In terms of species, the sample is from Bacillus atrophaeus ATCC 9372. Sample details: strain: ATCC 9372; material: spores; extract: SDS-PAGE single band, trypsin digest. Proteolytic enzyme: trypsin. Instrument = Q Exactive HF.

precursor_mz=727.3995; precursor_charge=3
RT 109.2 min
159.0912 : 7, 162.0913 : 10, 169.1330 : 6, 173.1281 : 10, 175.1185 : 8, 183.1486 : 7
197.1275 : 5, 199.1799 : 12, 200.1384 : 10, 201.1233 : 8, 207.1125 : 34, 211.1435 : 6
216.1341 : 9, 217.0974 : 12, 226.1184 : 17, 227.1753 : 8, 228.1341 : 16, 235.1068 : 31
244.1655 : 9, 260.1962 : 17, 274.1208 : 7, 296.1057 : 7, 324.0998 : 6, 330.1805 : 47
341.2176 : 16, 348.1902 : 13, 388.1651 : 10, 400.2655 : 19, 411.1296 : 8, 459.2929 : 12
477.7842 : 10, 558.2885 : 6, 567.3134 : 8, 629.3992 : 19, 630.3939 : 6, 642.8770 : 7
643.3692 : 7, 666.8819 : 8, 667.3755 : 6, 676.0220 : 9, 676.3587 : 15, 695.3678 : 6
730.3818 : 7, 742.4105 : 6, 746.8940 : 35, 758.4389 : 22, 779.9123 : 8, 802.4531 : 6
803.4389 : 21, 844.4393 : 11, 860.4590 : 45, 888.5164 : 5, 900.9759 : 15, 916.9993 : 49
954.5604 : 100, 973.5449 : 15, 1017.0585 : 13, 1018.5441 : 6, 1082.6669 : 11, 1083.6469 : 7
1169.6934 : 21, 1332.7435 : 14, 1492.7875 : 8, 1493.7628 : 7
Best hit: FSILNLC[+57.0215]YSKPVEGLAQIK
Estimated confidence: 0.99
PTMs: carbamidomethylation on C7
Formula: C100H162N24O28S
Precursor mass error: +2.5 ppm
Intensity explained: 76%
Order taken from the database: P11-V12, G14-L15, A16-Q17, I18-K19
Fragment assignments: 169.1330 = PV-CO internal, 173.1281 = SI-CO internal, 197.1275 = PV internal, 199.1799 = IL-CO internal, 200.1384 = LN-CO internal, 201.1233 = SI internal, 207.1125 = a2, 216.1341 = SK internal, 217.0974 = b2-H2O, 227.1753 = IL internal, 228.1341 = LN internal, 235.1068 = b2, 260.1962 = y2, 274.1208 = LC[+57.0215] internal, 296.1057 = C[+57.0215]Y-CO internal, 324.0998 = C[+57.0215]Y internal, 330.1805 = b3-H2O, 341.2176 = ILN internal, 348.1902 = b3, 388.1651 = NLC[+57.0215] internal, 459.2929 = y4, 477.7842 = y9++, 558.2885 = b5-NH3, 567.3134 = PVEGLA internal, 629.3992 = y6, 666.8819 = y12++, 746.8940 = y13++, 758.4389 = y7, 803.4389 = y14++, 860.4590 = y15++, 916.9993 = y16++, 954.5604 = y9, 973.5449 = y17++, 1017.0585 = y18++, 1082.6669 = y10, 1169.6934 = y11, 1332.7435 = y12, 1492.7875 = y13